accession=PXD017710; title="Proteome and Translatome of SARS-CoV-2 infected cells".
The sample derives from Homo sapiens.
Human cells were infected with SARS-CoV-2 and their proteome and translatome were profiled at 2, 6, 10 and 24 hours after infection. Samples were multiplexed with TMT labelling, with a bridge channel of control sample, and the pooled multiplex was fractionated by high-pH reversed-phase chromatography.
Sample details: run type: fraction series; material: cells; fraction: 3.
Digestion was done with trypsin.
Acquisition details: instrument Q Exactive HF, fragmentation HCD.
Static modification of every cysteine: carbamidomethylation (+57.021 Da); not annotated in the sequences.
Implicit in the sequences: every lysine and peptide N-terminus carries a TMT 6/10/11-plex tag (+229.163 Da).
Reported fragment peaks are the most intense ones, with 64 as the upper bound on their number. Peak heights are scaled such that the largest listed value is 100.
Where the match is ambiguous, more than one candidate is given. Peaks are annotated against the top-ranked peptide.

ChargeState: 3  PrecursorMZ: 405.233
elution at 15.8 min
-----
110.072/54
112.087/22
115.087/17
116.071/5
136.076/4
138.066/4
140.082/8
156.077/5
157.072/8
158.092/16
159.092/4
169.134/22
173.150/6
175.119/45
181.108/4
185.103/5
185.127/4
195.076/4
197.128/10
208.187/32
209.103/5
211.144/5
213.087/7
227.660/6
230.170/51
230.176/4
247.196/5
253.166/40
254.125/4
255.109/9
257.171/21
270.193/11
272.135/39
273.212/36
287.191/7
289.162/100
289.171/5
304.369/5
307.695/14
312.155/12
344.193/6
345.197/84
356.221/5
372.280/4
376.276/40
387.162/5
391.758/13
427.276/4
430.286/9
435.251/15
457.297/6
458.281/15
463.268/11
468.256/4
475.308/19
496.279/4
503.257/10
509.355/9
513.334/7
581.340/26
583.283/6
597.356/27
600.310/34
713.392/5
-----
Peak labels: y1 (175.119), y2 (289.162), y4 (503.257), y5 (600.310), y7++ (435.251), b1 (345.197), b2 (458.281), b3++ (307.695), b4++ (356.221), b6++ (463.268), y1-NH3 (158.092), y2-NH3 (272.135), y3-NH3 (387.162), y5-NH3 (583.283), b3-NH3 (597.356), a2 (430.286), int PV-CO (169.134), int PV (197.128), int LR (270.193), int PVD (312.155), int RPVD (468.256), R-NH3 immonium (112.087), cleaved tag (230.170)
Best match: DLRPVDNR
Match confidence: confident
Alternative assignments: nothing close
Modifications: only the fixed ones
Intensity explained: 55%
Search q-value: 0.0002
Source protein: Exosome RNA helicase MTR4 (MTREX, P42285)
Organism: Homo sapiens
Neutral mass: 1212.677 Da
Order taken from the database: V5-D6